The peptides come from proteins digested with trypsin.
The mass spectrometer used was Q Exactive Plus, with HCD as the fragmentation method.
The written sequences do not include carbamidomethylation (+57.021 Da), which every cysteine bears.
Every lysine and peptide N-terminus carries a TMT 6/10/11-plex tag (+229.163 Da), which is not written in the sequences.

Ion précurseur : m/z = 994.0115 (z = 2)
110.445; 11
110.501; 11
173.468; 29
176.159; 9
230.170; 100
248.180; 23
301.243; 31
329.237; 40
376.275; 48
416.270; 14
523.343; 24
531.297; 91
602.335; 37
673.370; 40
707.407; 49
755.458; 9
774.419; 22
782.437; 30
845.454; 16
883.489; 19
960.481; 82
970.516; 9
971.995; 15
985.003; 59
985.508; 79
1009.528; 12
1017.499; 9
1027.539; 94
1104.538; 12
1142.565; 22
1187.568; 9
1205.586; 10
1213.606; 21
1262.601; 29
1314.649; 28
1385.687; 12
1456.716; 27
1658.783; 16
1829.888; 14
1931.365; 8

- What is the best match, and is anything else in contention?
  VSDAATADGSTGW[+15.9949]FK
Conf.: 0.90

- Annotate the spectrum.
  - whole tag, 230.170
- a1, 301.243
- b1, 329.237
- y1, 376.275
- b2, 416.270
- y2, 523.343
- b3, 531.297
- b4, 602.335
- b5, 673.370
- y3-18, 707.407
- b6, 774.419
- y4, 782.437
- b7, 845.454
- y5, 883.489
- b8, 960.481
- y6, 970.516
- parent-18^2, 985.003
- parent-18^2 13C, 985.508
- y7-18, 1009.528
- b9, 1017.499
- y7, 1027.539
- b10, 1104.538
- y8, 1142.565
- b11-18, 1187.568
- b11, 1205.586
- y9, 1213.606
- b12, 1262.601
- y10, 1314.649
- y11, 1385.687
- y12, 1456.716
- y14, 1658.783

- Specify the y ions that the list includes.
  y1, y2, y4, y5, y6, y7, y8, y9, y10, y11, y12 and y14.

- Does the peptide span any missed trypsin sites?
  No, none.

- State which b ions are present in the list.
  b1, b2, b3, b4, b5, b6, b7, b8, b9, b10, b11 and b12.